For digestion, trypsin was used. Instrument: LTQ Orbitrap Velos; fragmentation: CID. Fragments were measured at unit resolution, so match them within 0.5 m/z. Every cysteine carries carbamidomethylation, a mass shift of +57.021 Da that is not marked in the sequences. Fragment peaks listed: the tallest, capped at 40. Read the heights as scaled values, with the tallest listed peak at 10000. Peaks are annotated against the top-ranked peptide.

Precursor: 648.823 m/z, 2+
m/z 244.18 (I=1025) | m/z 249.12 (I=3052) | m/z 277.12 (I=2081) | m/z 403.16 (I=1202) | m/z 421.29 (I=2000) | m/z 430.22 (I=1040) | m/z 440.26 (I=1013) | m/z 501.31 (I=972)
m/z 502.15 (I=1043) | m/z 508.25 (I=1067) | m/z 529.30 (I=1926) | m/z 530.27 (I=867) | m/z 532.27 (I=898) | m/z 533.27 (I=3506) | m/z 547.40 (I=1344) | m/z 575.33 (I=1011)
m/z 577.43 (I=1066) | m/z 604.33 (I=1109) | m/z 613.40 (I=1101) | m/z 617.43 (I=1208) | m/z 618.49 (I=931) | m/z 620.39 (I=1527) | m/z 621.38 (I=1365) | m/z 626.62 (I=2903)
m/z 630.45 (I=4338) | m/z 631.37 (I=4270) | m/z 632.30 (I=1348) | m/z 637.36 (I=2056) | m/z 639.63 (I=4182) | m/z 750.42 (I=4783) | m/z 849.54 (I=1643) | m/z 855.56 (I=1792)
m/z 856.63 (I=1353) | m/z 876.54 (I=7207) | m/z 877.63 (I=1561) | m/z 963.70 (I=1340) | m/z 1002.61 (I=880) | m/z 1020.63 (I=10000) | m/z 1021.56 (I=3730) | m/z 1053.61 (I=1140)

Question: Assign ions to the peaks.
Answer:
244.18 y2
249.12 a2
277.12 b2
421.29 b4
430.22 y3
575.33 y4-H2O
639.63 precursor-H2O 2+
849.54 b7-H2O
876.54 y6
877.63 y6 M+1
963.70 y7
1002.61 y8-H2O
1020.63 y8
1021.56 y8 M+1
1053.61 b8

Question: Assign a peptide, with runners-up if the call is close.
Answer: YLGSPWYWPK 99%

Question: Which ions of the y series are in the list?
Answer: y2, y3, y6, y7 and y8.

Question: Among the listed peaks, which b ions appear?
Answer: b2, b4 and b8.

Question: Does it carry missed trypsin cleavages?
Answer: No missed cleavages.

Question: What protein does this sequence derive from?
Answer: LysM domain protein (MXAN_3001, Q1D813), residues 96 to 105.